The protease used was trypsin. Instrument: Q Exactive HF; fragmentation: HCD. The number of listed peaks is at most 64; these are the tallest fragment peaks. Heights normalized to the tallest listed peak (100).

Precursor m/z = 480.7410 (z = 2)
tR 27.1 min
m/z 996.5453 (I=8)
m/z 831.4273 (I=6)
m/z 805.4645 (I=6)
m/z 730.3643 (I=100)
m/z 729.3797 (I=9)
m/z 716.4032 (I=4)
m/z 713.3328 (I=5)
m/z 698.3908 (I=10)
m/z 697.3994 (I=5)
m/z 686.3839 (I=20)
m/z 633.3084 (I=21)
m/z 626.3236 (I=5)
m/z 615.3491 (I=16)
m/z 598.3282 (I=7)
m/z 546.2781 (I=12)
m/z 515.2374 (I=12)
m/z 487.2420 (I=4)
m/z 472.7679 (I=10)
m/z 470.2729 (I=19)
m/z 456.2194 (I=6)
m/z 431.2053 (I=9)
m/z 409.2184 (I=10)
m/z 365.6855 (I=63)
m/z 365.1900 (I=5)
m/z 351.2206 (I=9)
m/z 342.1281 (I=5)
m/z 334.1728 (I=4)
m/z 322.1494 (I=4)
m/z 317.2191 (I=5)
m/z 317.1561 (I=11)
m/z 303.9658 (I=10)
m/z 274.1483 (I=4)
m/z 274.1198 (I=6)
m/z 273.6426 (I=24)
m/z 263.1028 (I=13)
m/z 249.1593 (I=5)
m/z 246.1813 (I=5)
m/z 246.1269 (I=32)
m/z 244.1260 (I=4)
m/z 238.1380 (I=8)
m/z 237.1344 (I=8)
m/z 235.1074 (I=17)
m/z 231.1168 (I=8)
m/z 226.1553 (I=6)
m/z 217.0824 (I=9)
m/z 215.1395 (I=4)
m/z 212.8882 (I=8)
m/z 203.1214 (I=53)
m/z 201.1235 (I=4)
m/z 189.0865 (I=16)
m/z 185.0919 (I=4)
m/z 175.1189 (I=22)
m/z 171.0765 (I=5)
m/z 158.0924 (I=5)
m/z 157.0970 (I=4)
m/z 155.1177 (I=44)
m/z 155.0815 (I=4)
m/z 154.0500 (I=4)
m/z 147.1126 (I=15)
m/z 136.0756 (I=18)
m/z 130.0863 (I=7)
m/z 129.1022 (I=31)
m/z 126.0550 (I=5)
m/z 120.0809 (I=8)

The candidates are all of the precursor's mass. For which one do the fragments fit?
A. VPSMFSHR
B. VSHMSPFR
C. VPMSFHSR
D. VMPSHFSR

D, which is VMPSHFSR. Looking at matched b and y ions, we get 4 for A, 2 for B, 6 for C and 10 for D.

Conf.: confident, 99%
Peak identities: {"y_1": 175.1189, "y_3": 409.2184, "y_4": 546.2781, "y_4²⁺": 273.6426, "y_5": 633.3084, "y_5²⁺": 317.1561, "y_6": 730.3643, "y_6²⁺": 365.6855, "y_7²⁺": 431.2053, "b_2": 231.1168, "y_1-NH3": 158.0924, "y_6-NH3": 713.3328, "a_2": 203.1214, "int. PS-CO": 157.0970, "int. PS": 185.0919, "int. FS": 235.1074, "int. PSH": 322.1494, "imm(F)": 120.0809}